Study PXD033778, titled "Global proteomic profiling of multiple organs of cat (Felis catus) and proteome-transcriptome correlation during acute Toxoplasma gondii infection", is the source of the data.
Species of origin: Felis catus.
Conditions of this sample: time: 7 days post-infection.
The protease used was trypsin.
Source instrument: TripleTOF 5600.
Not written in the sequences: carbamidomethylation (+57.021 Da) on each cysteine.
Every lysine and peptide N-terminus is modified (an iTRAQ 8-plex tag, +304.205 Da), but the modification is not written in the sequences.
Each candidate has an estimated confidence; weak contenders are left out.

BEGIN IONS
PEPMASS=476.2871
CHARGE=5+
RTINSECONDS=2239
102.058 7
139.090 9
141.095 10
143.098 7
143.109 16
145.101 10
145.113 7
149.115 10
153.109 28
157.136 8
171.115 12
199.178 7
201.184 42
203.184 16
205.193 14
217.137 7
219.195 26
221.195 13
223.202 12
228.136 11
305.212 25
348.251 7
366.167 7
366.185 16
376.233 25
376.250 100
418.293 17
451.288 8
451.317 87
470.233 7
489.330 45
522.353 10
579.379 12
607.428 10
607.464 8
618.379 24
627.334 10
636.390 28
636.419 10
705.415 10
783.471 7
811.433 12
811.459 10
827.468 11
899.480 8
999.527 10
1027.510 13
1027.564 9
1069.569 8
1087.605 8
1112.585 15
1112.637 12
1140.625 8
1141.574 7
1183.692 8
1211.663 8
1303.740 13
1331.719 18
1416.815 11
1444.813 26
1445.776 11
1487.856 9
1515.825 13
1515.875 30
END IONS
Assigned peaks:
- y1 +K, 451.317
- y2 +A, 522.353
- y3 +G, 579.379
- y4 +G, 636.390
- b1 +A, 376.250
- b2 +L, 489.330
- b3 +E, 618.379
- b4 +S, 705.415
- b7 +PER, 1087.605
- b9 +PF, 1331.719
- b10 +L, 1444.813
- b11 +A, 1515.825
- a1, 348.251
- a10, 1416.815
- a11, 1487.856
- LGG internal, 228.136
- SPER internal, 470.233
- tag ion, 305.212
Interpretation: ALESPERPFLAILGGAK (prob. 99%)
Mods: only the fixed ones; Calculated mass: 2376.3990 Da; Precursor mass error: +0.0 ppm; Matched intensity: 44%; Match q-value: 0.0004; Precursor neutral mass: 2376.399 Da; Stretches of unproven order: P5-R7, P8-F9